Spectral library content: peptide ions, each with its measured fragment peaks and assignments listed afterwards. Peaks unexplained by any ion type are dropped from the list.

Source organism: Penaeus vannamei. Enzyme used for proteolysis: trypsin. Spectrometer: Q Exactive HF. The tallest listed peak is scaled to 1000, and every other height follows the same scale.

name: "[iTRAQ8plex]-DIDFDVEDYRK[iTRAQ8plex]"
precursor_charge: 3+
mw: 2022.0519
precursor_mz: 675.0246
peakList:
  136.075: 449  # immonium Y
  385.743: 817  # y3++
  420.236: 430  # b1+
  451.312: 1000  # y1+
  557.313: 253  # y6++
  648.346: 257  # b3+
  910.439: 265  # b5+
Certainty: 0.99

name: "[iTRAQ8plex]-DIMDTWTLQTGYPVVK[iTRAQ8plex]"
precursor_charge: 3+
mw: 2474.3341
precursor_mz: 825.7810
peakList:
  136.076: 582  # immonium Y
  159.091: 412  # immonium W
  169.134: 321  # internal PV-CO
  197.128: 280  # internal PV
  305.208: 275  # whole tag
  373.755: 262  # y4++
  420.233: 280  # b1+
  451.313: 925  # y1+
  533.318: 184  # b2+
  550.382: 484  # y2+
  664.358: 119  # b3+
  746.504: 1000  # y4+
  779.385: 345  # b4+
  880.432: 285  # b5+
  966.591: 129  # y6+
  1066.519: 125  # b6+
  1149.552: 340  # b7-H2O+
  1167.568: 166  # b7+
Certainty: 0.99

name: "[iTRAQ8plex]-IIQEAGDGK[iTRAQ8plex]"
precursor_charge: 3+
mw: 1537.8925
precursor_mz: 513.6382
peakList:
  101.071: 175  # immonium Q
  102.055: 191  # immonium E
  305.208: 311  # whole tag
  390.300: 127  # a1+
  418.294: 1000  # b1+
  451.315: 381  # y1+
  508.337: 348  # y2+
  531.378: 450  # b2+
  659.438: 204  # b3+
  680.385: 253  # y4+
  788.481: 181  # b4+
Certainty: 0.99

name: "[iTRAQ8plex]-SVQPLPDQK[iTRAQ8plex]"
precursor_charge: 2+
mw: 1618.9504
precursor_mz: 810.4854
peakList:
  305.209: 455  # whole tag
  392.242: 634  # b1+
  451.315: 496  # y1+
  463.317: 157  # a2+
  473.300: 204  # b2-H2O+
  491.310: 424  # b2+
  562.351: 190  # y2-NH3+
  579.376: 309  # y2+
  619.369: 1000  # b3+
  791.457: 667  # y4+
  801.508: 151  # a5+
  801.968: 156  # precursor-NH3++
  829.506: 366  # b5+
  1001.591: 516  # y6+
  1112.632: 157  # y7-NH3+
Certainty: 0.99